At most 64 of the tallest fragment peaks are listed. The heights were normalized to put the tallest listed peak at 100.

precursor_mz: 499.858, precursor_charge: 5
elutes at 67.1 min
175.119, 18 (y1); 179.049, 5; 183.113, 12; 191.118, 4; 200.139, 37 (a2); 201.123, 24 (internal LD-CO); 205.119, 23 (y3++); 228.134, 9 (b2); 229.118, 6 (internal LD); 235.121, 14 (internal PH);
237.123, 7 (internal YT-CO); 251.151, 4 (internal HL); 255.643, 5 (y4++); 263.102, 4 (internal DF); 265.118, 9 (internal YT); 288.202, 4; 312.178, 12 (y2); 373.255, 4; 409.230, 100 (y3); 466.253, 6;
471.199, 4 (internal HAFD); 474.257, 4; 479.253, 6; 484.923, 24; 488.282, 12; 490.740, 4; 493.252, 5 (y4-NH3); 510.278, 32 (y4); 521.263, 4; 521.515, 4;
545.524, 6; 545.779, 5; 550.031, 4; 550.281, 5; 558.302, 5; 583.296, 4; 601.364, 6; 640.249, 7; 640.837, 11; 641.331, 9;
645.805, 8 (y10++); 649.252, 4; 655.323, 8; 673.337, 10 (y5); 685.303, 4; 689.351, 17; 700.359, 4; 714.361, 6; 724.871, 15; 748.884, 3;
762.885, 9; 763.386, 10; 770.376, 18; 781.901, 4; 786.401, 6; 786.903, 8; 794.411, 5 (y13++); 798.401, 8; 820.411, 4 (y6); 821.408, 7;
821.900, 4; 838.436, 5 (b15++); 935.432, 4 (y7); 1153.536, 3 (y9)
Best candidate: NLAPHLDFIALHAFDFYTPHR
Certainty: 0.99
Competing matches: none close
PTMs: none
Elemental formula: C119H167N31O29
Monoisotopic mass: 2494.2546 Da
Cleavages seen: 11 of 20
Protein: GH18 domain-containing protein (PSYICH_LOCUS14919, A0A9P0D8C6)
Protein's organism: Psylliodes chrysocephalus
Precursor neutral mass: 2494.254 Da

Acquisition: Sample source (organism): Psylliodes chrysocephalus. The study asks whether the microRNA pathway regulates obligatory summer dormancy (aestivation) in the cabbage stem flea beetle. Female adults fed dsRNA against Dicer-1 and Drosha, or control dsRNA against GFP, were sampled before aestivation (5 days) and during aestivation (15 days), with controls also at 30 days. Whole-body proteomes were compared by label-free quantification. Sample conditions: material: whole body, adult females (pool of 4). Protease for the digest: trypsin. Fragmentation by HCD; spectra measured on Q Exactive.